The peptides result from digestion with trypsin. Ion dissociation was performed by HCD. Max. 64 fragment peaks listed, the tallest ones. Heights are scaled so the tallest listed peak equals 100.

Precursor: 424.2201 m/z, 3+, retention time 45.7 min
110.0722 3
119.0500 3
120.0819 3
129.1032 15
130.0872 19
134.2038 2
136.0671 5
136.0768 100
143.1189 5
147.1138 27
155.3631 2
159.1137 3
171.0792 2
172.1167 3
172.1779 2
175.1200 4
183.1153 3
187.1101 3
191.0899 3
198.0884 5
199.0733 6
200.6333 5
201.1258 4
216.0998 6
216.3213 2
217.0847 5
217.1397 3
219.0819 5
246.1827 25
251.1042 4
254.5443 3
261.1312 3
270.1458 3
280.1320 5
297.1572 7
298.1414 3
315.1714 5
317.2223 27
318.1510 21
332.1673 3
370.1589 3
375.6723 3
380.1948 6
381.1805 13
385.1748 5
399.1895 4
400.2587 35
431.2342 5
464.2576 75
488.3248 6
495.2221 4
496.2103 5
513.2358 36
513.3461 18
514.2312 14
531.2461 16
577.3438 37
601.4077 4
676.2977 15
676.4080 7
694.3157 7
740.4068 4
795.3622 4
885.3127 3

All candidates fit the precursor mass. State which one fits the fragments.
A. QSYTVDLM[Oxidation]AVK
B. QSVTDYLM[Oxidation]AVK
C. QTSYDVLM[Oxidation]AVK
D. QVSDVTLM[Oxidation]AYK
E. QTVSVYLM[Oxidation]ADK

B = QSVTDYLM[Oxidation]AVK.

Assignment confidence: confident
Fragment assignments:
129.1032  y1-18
130.0872  y1-17
136.0768  Imm-Y
147.1138  y1
159.1137  y3^2+
183.1153  internal VT-18
187.1101  internal SV
198.0884  b2-18
199.0733  b2-17
201.1258  internal VT
216.0998  b2
217.0847  internal TD
219.0819  internal M[Oxidation]A
246.1827  y2
261.1312  internal LM[Oxidation]
297.1572  b3-18
298.1414  b3-17
315.1714  b3
317.2223  y3
318.1510  internal M[Oxidation]AV
332.1673  internal LM[Oxidation]A
399.1895  b4-17
400.2587  y4-64
431.2342  internal LM[Oxidation]AV
464.2576  y4
513.2358  b5-18
513.3461  y5-64
531.2461  b5
577.3438  y5
676.2977  b6-18
676.4080  y6-64
694.3157  b6
740.4068  y6